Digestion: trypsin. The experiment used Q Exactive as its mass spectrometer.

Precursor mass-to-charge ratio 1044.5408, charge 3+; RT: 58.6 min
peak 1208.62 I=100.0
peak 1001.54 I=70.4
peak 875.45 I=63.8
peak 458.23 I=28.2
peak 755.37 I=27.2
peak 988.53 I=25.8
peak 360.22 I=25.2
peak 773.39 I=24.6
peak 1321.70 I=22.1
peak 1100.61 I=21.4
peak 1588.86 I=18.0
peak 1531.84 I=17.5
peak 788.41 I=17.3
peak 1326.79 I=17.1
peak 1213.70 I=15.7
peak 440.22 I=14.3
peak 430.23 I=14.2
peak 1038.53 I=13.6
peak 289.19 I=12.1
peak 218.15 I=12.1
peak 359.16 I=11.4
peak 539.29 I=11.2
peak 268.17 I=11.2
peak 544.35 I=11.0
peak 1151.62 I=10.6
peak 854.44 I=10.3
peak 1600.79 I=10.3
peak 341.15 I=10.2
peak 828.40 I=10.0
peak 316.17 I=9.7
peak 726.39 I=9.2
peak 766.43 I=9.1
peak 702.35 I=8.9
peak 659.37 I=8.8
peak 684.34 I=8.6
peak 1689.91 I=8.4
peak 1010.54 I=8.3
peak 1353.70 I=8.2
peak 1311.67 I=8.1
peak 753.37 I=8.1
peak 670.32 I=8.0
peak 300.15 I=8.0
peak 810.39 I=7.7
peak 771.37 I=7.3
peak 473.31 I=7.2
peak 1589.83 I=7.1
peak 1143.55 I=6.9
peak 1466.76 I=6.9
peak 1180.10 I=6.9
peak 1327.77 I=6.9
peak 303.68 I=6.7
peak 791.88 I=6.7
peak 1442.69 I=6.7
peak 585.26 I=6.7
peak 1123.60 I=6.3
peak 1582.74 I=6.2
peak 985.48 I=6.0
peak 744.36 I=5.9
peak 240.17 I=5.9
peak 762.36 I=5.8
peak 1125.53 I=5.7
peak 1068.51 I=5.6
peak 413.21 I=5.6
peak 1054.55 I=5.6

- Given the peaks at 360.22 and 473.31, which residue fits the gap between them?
  Taking the difference yields 113.09, in agreement with leucine or isoleucine (L/I), residue mass 113.08.

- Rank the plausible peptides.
  AVEGTPFAPLAEQMTGPLIYGISEDAIAAAK
Reliability: 0.99

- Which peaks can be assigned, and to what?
  218.15 = y2, 268.17 = GPL internal, 289.19 = y3, 300.15 = b3, 316.17 = PFA internal, 360.22 = y4, 430.23 = a5, 440.22 = b5-H2O, 458.23 = b5, 473.31 = y5, 539.29 = PLAEQ internal, 544.35 = y6, 659.37 = y7, 670.32 = PLAEQM internal, 684.34 = b7-H2O, 702.35 = b7, 755.37 = b8-H2O, 766.43 = y15++, 773.39 = b8, 788.41 = y8, 875.45 = y9, 988.53 = y10, 1038.53 = prec-H2O+++, 1054.55 = b11, 1180.10 = y23++, 1208.62 = y12, 1311.67 = b13, 1321.70 = y13, 1442.69 = b14, 1531.84 = y15, 1582.74 = b16-H2O, 1588.86 = y16, 1600.79 = b16, 1689.91 = y17
Probably mixed in: ALTFDDVLLVPAFSDVLPR, 2+, precursor 1044.58. Ions: 1001.54 = y9, 1100.61 = y10, 1213.70 = y11, 1326.79 = y12